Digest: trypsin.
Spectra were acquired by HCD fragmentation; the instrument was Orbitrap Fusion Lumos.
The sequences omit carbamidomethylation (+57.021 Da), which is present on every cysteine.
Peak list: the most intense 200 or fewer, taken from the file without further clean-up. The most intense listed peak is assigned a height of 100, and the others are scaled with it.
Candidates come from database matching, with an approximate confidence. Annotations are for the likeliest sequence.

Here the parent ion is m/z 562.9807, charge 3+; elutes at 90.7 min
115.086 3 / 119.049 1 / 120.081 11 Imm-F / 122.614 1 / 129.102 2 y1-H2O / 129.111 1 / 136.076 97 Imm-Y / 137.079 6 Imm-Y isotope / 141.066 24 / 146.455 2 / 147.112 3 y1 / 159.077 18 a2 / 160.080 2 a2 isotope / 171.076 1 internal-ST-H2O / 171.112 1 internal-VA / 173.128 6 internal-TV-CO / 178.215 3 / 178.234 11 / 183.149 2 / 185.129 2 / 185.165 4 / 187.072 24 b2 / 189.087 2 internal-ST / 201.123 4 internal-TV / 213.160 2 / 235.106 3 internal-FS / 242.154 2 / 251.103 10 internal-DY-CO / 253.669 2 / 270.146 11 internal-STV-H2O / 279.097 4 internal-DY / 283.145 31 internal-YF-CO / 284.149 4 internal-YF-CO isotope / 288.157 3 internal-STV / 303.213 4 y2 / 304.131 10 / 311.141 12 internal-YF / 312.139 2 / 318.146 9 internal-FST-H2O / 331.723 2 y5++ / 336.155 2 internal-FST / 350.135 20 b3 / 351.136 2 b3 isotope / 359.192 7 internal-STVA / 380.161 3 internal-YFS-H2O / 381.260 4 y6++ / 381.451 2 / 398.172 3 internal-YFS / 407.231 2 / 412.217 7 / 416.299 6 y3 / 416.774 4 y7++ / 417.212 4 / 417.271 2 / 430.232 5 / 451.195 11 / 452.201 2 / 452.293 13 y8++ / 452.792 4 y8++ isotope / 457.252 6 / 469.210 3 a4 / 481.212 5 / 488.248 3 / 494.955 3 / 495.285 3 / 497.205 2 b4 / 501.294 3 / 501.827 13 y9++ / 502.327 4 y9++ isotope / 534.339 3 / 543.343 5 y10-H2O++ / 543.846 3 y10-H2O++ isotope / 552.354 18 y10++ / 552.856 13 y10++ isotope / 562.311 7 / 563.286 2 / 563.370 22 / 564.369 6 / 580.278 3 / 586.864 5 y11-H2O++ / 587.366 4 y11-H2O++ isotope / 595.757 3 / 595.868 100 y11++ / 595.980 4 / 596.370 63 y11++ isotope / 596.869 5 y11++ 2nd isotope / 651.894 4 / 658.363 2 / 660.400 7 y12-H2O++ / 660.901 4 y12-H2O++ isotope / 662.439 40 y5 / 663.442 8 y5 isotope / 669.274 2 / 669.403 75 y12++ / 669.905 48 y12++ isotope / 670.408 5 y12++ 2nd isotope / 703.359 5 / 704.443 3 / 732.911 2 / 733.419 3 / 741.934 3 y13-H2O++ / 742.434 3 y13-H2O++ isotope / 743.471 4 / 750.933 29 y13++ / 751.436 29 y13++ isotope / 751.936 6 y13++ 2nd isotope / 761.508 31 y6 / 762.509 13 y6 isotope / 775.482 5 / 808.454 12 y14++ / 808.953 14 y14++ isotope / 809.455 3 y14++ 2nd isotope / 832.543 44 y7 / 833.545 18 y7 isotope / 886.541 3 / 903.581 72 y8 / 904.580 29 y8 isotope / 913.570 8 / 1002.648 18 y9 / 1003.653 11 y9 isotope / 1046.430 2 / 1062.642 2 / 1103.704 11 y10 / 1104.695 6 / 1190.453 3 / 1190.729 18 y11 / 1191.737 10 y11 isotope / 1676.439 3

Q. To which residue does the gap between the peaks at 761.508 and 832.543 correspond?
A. That is a gap of 71.035, so it matches alanine (A) (residue mass 71.037).

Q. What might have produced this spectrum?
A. ADYFSTVAAVVFLRK
How sure: 0.99

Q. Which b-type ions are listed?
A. b2, b3 and b4.

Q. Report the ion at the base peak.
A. That's y11++ at m/z 595.868, in other words the last 11 residues (STVAAVVFLRK), charge 2+.